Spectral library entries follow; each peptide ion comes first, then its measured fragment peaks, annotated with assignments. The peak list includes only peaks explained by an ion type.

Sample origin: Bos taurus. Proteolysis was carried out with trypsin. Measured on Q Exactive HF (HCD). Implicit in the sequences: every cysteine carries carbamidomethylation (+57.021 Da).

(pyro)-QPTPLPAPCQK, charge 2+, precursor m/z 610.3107
129.102	22	y1-H2O
130.087	11	y1-NH3
147.113	28	y1
191.083	6	b2-H2O
275.173	9	y2
310.141	8	b3
350.675	10	y6 2+
379.196	12	a4
386.147	9	internal PCQ
389.181	7	b4-H2O
407.190	10	b4
435.200	8	y3
532.254	90	y4
700.342	100	y6
Estimated confidence: 99%

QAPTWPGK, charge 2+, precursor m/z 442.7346
129.102	26	y1-H2O
130.086	10	y1-NH3
147.113	24	y1
159.091	52	immonium W
172.108	32	a2
182.093	21	b2-H2O
183.077	9	b2-NH3
200.103	10	b2
204.134	19	y2
301.187	100	y3
343.185	26	y6 2+
433.729	11	parent-H2O 2+
487.267	19	y4
588.311	14	y5
685.362	33	y6
Estimated confidence: 99%

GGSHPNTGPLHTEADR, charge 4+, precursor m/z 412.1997
110.072	100	immonium H
115.050	10	b2
175.119	58	y1
282.121	11	internal GSH
355.665	20	y6-H2O 2+
361.183	14	y3
364.671	29	y6 2+
469.739	25	y8 2+
490.225	17	y4
498.249	14	y9 2+
591.272	60	y5
645.310	13	y12-H2O 2+
654.321	23	y12 2+
728.332	35	y6
841.417	12	y7
Estimated confidence: 99%

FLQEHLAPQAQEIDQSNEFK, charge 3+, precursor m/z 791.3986
110.072	31	immonium H
120.081	26	immonium F
129.103	24	y1-H2O
147.113	45	y1
233.165	20	a2
294.180	21	y2
297.154	18	internal APQ
425.215	13	internal PQAQ
532.784	15	b9 2+
546.258	13	y9-H2O 2+
568.300	14	b10 2+
624.295	21	y5
655.319	21	b5
752.357	23	y6
768.401	34	b6
839.443	100	b7
867.385	54	y7
980.464	33	y8
1064.563	16	b9
1109.509	31	y9
1135.580	19	b10
1237.592	14	y10
1308.612	19	y11
Estimated confidence: 90%